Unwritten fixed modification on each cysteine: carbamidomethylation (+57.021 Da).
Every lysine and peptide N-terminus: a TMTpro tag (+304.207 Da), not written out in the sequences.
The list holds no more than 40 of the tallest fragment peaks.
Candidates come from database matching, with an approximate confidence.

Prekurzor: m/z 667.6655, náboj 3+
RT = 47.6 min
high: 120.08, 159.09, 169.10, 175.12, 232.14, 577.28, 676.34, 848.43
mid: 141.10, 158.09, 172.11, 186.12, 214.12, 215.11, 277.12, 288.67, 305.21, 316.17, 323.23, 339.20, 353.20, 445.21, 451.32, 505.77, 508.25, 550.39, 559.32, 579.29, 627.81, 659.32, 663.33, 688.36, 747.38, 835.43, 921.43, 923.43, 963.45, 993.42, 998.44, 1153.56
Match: RDEFWDTAPAFEGR - 99%
Monoisotopic mass: 1999.9713 Da
Precursor error: +1.7 ppm
Share of listed intensity explained: 83%
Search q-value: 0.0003
Residues the ladder does not order: R1-D2, F4-W5, F11-E12
Peaks accounted for:
232.14 → y2
676.34 → y6
848.43 → y8
120.08 → imm. F
159.09 → imm. W
577.28 → b6++
175.12 → y1
169.10 → internal AP
158.09 → y1-NH3
747.38 → y7
579.29 → y5
141.10 → internal AP-CO
835.43 → b4-NH3
688.36 → b3-NH3
508.25 → y4
316.17 → internal PAF
963.45 → y9
353.20 → b3++
627.81 → b7++
288.67 → b2++
659.32 → y6-NH3
215.11 → y2-NH3
445.21 → internal PAFE
663.33 → b8++
277.12 → internal EF
559.32 → b2-NH3
1153.56 → b6
305.21 → intact tag

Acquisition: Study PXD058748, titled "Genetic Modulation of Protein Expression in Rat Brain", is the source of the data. This sample is of Rattus norvegicus origin. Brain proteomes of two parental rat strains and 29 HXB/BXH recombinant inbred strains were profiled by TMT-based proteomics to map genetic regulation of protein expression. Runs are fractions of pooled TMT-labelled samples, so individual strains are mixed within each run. Recorded for this sample: material: whole brain. The proteins had been digested by trypsin. These are HCD spectra acquired on Orbitrap Fusion.